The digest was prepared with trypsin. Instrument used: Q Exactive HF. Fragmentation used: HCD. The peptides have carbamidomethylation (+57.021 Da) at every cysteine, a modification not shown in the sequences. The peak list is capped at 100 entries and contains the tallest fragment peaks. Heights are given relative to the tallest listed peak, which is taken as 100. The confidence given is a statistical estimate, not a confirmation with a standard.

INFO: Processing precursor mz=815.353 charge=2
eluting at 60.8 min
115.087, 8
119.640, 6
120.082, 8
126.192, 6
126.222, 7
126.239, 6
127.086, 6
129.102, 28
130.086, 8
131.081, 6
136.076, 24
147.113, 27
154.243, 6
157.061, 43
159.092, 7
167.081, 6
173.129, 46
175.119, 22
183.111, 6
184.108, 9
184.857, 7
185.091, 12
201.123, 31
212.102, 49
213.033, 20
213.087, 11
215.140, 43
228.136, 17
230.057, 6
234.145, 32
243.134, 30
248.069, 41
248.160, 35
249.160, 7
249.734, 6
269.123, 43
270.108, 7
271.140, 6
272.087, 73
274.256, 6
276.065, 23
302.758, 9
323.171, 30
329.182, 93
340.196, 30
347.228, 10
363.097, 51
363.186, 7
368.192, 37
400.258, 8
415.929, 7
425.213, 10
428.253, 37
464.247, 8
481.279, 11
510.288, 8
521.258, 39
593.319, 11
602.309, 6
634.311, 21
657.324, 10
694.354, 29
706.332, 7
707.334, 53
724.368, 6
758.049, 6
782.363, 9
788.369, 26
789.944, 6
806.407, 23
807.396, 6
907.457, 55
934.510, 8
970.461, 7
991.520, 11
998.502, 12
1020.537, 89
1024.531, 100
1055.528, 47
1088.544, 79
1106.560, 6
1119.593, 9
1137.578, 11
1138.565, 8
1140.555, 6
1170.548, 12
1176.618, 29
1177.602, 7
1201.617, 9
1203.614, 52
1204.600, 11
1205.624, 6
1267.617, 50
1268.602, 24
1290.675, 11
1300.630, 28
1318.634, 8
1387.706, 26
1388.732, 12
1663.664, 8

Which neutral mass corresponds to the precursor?
1628.691 Da, from (m/z − 1.00728) × 2.

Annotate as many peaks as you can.
y(1) +K: 147.11
y(2) +S: 234.15
y(3) +I: 347.23
y(4) +Y: 510.29
y(5) +M(+15.99): 657.32
y(6) +M: 788.37
y(8) +PL: 998.50
y(9) +G: 1055.53
y(10) +D: 1170.55
y(11) +P: 1267.62
y(11)^2+: 634.31
b(2) +SC: 248.07
b(3) +D: 363.10
y(1)-H2O: 129.10
y(1)-NH3: 130.09
y(6)-CH4SO: 724.37
y(8)-CH4SO: 934.51
y(10)-CH4SO: 1106.56
y(11)-CH4SO: 1203.61
y(11)-CH4SO^2+: 602.31
y(12)-CH4SO: 1318.63
b(2)-H2O: 230.06
imm. Y: 136.08

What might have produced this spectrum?
1) SCDPDGPLMM(+15.99)YISK	high, 90%
2) SCDPDGPLM(+15.99)MYISK	very low, 10%
The doubt is over which residue is modified.

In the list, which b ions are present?
b2 and b3.